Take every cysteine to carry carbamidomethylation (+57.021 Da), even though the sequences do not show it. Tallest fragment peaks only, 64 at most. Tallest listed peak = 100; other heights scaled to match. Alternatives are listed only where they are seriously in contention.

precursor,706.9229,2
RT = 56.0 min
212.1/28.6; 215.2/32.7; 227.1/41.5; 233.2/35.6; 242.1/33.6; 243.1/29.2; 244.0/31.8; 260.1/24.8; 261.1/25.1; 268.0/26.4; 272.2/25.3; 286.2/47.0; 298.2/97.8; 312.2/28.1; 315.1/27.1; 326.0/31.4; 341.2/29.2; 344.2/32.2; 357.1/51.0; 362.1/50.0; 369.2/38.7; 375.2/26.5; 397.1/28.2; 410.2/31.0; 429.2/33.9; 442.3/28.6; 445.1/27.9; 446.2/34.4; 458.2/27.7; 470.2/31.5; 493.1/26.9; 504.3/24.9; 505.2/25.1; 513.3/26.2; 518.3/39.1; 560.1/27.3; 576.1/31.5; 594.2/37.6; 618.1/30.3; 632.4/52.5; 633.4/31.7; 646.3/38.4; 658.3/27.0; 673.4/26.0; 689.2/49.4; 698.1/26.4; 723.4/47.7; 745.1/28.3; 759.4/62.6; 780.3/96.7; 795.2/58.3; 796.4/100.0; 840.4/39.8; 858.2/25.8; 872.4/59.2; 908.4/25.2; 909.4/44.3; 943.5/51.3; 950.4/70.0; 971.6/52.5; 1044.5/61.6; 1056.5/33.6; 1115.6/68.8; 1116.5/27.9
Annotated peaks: b3 at 298.2; y10 at 1115.6; y6 at 759.4; y9 at 1044.5; y7 at 872.4; y8 at 943.5; y4 at 518.3; b4 at 369.2; y5 at 646.3; b5 at 470.2; a4 at 341.2; a5 at 442.3; y10+i at 1116.5; parent-H2O(2+) at 698.1; a6 at 513.3
ID: ALIATAILQLEEK
P(correct): 99%
Formula: C64H113N15O20
Precursor mass error: +1.9 ppm
Intensity explained: 27%
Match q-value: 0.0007
Protein's organism: Bacillus subtilis
Observed mass: 1411.831 Da
Residues whose order the peaks leave open: A1-I3, L10-K13

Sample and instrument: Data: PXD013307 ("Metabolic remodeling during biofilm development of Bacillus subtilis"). Sample from Bacillus subtilis subsp. subtilis NCIB 3610 = ATCC 6051 = DSM 10. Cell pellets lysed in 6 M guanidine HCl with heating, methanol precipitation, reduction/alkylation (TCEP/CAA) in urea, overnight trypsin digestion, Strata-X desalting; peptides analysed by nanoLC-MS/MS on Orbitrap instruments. Conditions of this sample: strain: NCIB 3610; material: pellicle biofilm cells; time: 32 h. Protein digestion was performed with trypsin. Fragmentation by HCD. Fragments were measured at unit resolution, so match them within 0.5 m/z.